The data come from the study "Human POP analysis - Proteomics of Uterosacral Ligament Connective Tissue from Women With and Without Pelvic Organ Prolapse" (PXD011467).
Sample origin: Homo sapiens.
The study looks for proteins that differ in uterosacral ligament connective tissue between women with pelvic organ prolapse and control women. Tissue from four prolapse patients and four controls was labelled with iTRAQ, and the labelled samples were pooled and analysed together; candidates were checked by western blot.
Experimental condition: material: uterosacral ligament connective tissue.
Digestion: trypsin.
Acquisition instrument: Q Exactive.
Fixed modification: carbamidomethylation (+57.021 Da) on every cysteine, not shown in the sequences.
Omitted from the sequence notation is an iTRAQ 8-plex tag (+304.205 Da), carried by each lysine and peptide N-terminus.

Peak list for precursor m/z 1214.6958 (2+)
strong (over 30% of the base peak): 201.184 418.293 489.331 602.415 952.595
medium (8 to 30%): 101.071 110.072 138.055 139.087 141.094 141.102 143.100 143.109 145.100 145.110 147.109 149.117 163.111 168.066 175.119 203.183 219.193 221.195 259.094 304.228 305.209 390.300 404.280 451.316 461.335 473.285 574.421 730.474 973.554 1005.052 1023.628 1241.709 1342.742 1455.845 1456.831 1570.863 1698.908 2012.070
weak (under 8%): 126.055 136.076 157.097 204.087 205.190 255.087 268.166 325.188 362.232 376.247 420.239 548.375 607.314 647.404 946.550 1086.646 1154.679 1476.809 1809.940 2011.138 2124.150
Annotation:
m/z 175.12: y1
m/z 473.29: y4
m/z 952.60: y9
m/z 1023.63: y10
m/z 1154.68: y11
m/z 1241.71: y12
m/z 1342.74: y13
m/z 1455.85: y14
m/z 1570.86: y15
m/z 1698.91: y16
m/z 2011.14: y19
m/z 418.29: b1
m/z 489.33: b2
m/z 602.42: b3
m/z 730.47: b4
m/z 973.55: b6
m/z 1086.65: b7
m/z 1476.81: b11
m/z 1809.94: y17-NH3
m/z 390.30: a1
m/z 461.34: a2
m/z 574.42: a3
m/z 268.17: internal PGL
m/z 101.07: immonium Q
Suggested sequence: LALQQDLTSMAPGLVIQAVR
How sure: 99%
Alternatives: -
Error: -2.3 ppm | Observed mass: 2427.377 Da | Order not fixed by the main ion series: P12-I16, Q17-V19